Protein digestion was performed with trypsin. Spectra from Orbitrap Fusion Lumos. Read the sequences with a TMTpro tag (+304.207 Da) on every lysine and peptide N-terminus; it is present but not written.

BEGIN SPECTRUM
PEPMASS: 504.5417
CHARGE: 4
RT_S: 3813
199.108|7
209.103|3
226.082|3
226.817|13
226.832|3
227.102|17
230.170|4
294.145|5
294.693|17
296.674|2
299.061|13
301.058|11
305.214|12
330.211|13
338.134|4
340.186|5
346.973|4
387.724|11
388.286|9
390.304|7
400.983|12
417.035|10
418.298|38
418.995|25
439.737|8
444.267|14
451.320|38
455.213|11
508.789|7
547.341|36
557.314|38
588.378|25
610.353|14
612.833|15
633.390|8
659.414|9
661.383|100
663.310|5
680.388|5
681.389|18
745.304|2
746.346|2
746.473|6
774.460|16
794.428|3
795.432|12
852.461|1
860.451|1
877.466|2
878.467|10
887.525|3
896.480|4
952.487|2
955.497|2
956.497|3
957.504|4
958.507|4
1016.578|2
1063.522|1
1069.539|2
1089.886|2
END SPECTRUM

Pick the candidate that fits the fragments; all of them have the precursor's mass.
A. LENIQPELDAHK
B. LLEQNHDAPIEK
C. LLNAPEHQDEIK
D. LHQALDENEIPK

LENIQPELDAHK (A). Ion matches (b and y): 14 for A, 3 for B, 2 for C and 2 for D.

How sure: high, 99%
Fragment annotation:
y1: 451.320
y2: 588.378
y2^2: 294.693
y3: 659.414
y3^2: 330.211
y4^2: 387.724
y5: 887.525
y5^2: 444.267
y6^2: 508.789
y7^2: 557.314
b1: 418.298
b2: 547.341
b3: 661.383
b4: 774.460
y8-NH3^2: 612.833
a1: 390.304
a3: 633.390
a4: 746.473
internal PE-CO: 199.108
internal AH: 209.103
internal PE: 227.102
internal PEL: 340.186
internal PELD: 455.213
internal PELDAH: 663.310
tag ion: 305.214